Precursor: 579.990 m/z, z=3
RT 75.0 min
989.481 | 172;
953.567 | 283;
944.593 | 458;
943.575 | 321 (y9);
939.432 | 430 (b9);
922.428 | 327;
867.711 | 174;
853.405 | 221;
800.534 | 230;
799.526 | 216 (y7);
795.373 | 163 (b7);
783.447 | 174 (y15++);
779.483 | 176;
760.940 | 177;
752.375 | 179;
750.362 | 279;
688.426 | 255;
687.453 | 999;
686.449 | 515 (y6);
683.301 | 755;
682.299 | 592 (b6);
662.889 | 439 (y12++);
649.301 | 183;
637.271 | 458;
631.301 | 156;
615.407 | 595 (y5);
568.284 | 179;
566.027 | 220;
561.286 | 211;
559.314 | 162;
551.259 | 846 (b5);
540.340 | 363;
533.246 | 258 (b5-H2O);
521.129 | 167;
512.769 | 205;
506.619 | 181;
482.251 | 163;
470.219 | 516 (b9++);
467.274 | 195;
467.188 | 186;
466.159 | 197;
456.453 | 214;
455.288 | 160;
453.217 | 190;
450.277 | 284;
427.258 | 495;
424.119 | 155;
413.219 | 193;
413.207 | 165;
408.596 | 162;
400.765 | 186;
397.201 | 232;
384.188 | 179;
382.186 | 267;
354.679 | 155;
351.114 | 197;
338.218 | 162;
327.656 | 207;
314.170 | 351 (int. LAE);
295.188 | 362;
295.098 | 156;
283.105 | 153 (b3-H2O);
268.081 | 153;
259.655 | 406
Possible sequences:
  [+57.0215]-DGALHMIGSLAEILLK, probability 50%
  D[+57.0215]GALHMIGSLAEILLK, probability 10%
The doubt is over which residue is modified.

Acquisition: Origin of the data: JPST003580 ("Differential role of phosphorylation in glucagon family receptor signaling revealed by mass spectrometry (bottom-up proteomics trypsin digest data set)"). Organism of origin: Homo sapiens. FreeStyle 293-F lysates; anti-FLAG (or streptavidin) enrichment on AssayMap Bravo; reduction, alkylation, trypsin/Lys-C digest; nanoElute C18 80 min gradient on timsTOF Pro, DDA-PASEF and DIA-PASEF; Mascot search and Skyline quantification. Sample details: strain: FreeStyle 293-F; material: cells; treatment: glucagon (1-29); dose: 1 µM; time: 10 min. The peptides come from proteins digested with trypsin.